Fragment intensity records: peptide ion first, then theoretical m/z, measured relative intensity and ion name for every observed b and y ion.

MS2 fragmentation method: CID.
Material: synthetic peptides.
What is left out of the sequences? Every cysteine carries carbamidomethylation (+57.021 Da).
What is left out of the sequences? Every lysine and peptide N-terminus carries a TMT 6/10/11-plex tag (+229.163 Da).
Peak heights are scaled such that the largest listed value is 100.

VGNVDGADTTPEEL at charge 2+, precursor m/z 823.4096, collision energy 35
487.24: 54 = y4
588.29: 9 = y5
599.37: 4 = b4
689.34: 2 = y6
714.40: 2 = b5
771.42: 1 = b6
804.36: 6 = y7
842.46: 12 = b7
957.48: 5 = b8
1047.45: 3 = y10
1058.53: 13 = b9
1159.58: 100 = b10
1385.67: 3 = b12

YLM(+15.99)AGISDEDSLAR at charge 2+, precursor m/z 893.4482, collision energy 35
393.23: 14 = b1
446.27: 100 = y4
506.32: 29 = b2
561.30: 29 = y5
690.34: 86 = y6
781.41: 29 = b5
805.37: 29 = y7
1005.48: 29 = y9
1062.51: 29 = y10
1096.55: 43 = b8
1133.54: 29 = y11
1225.60: 14 = b9
1340.62: 43 = b10

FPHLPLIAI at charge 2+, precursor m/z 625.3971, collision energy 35
316.22: 1 = y3
362.72: 11 = b4++
377.24: 3 = b1
411.25: 8 = b5++
467.79: 64 = b6++
524.33: 91 = b7++
526.36: 20 = y5
559.85: 100 = b8++
611.35: 9 = b3
639.44: 3 = y6
724.43: 54 = b4
873.56: 1 = y8
934.57: 3 = b6
1047.66: 1 = b7

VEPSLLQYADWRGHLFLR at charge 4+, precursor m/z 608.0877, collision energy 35
248.15: 1 = y6+++
362.21: 6 = y8+++
435.27: 21 = y3
449.77: 2 = y7++
458.28: 6 = b2
478.59: 11 = y11+++
521.27: 12 = y12+++
542.81: 42 = y8++
548.36: 3 = y4
555.33: 1 = b3
558.97: 30 = y13+++
596.66: 6 = y14+++
600.33: 11 = y9++
625.67: 5 = y15+++
628.00: 5 = b14+++
635.84: 29 = y10++
642.37: 15 = b4
658.02: 4 = y16+++
665.69: 2 = b15+++
685.41: 1 = y5
717.38: 54 = y11++
742.44: 2 = y6
752.41: 2 = b17+++
755.45: 65 = b5
781.40: 100 = y12++
837.95: 31 = y13++
868.53: 12 = b6
872.96: 2 = b13++
894.49: 4 = y14++
986.53: 1 = y16++
996.59: 5 = b7

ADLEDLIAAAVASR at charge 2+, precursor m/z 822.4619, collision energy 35
301.21: 9 = b1
333.19: 3 = y3
416.23: 45 = b2
432.26: 2 = y4
503.29: 4 = y5
529.32: 8 = b3
574.33: 11 = y6
614.85: 1 = y12++
645.37: 19 = y7
658.36: 17 = b4
672.36: 2 = y13++
758.45: 16 = y8
773.39: 100 = b5
871.54: 75 = y9
886.47: 37 = b6
986.56: 25 = y10
999.56: 22 = b7
1070.59: 16 = b8
1115.61: 18 = y11
1141.63: 12 = b9
1212.67: 13 = b10
1228.69: 53 = y12
1311.74: 7 = b11
1343.72: 16 = y13
1382.77: 2 = b12
1469.80: 3 = b13

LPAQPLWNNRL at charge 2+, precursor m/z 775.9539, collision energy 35
343.25: 32 = b1
402.25: 2 = y3
408.23: 2 = y6++
440.31: 1 = b2
456.76: 1 = y7++
511.34: 6 = b3
516.29: 3 = y4
604.83: 4 = y10++
639.40: 18 = b4
702.37: 7 = y5
710.41: 31 = b10++
736.46: 11 = b5
815.45: 2 = y6
849.54: 8 = b6
912.51: 32 = y7
1035.62: 5 = b7
1040.56: 4 = y8
1111.60: 3 = y9
1149.66: 2 = b8
1208.65: 100 = y10
1263.70: 2 = b9

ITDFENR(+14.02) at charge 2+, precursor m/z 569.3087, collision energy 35
189.13: 8 = y1
303.18: 51 = y2
343.25: 15 = b1
432.22: 2 = y3
444.30: 7 = b2
559.33: 100 = b3
579.29: 81 = y4
694.32: 4 = y5
706.40: 11 = b4
795.36: 28 = y6
835.44: 71 = b5
949.48: 19 = b6